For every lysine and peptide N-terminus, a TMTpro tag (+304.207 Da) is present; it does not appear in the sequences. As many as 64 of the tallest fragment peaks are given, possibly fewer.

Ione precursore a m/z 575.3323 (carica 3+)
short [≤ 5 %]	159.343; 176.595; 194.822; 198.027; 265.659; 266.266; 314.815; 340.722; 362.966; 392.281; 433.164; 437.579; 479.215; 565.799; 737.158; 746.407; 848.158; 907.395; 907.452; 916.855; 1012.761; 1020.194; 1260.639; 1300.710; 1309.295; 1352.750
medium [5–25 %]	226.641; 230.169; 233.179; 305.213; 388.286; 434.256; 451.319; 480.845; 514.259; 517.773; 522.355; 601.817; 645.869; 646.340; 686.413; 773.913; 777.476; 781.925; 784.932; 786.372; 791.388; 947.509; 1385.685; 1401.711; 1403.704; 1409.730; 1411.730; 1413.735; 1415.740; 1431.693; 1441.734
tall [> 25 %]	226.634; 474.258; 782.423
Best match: ELREDSPAAK
Assignment confidence: near certain, 99%
Modifications: only the fixed ones
Elemental formula: C62[13C]14H128N16[15N]4O24
Calculated monoisotopic mass: 1722.9761 Da
Share of listed intensity explained: 26%
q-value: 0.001
Source protein: Periaxin (Prx, O55103)
Species: Mus musculus
Observed mass: 1722.975 Da
Assignments:
  451.319 y1
  522.355 y2
  777.476 y5
  645.869 y9^2+
  434.256 b1
  947.509 b5
  474.258 b5^2+
  517.773 b6^2+
  601.817 b8^2+
  686.413 b3-NH3
  514.259 internal-LRED
  305.213 cleaved tag

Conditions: Species: Mus musculus. Cleaved with trypsin. Instrument: Orbitrap Exploris 480, HCD.